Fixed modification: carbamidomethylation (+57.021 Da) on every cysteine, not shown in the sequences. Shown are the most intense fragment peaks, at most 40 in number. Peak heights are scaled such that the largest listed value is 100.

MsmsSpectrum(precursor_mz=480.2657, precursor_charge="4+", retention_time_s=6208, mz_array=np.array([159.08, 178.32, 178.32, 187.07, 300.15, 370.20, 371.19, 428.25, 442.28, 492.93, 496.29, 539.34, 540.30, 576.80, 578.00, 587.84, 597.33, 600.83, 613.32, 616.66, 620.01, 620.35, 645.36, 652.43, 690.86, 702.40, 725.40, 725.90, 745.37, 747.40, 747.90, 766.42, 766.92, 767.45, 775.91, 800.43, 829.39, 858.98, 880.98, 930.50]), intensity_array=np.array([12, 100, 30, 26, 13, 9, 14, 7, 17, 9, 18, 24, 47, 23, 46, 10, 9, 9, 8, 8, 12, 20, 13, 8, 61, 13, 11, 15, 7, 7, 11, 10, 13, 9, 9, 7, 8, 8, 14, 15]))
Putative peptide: DALAEIDAHKADILGLPR - 99%
Mods: none
Formula: C84H140N24O27
Calculated mass: 1917.0320 Da
Matched intensity: 59%
Bond coverage: 11 of 17
Interpreted peaks: 690.86 (c13^2+); 540.30 (y15^3+); 578.00 (y16^3+); 187.07 (b2); 539.34 (z5); 576.80 (c11^2+); 442.28 (y4); 371.19 (b4); 880.98 (c17^2+); 645.36 (z12^2+); 300.15 (b3); 766.92 (z14^2+ iso1); 159.08 (a2); 747.90 (c14^2+ iso1); 766.42 (z14^2+); 587.84 (z11^2+); 767.45 (z7); 775.91 (c15^2+); 492.93 (b14^3+); 652.43 (z6); 613.32 (b6); 745.37 (c7); 428.25 (KADI internal); 747.40 (c14^2+)

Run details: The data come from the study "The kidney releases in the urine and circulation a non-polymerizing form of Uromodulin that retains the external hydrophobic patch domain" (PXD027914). Conditions of this sample: organism: Homo sapiens; method: Orbitrap Fusion Lumos, trypsin digest, EThcD. The peptides result from digestion with trypsin. The peptide ions were fragmented by EThcD.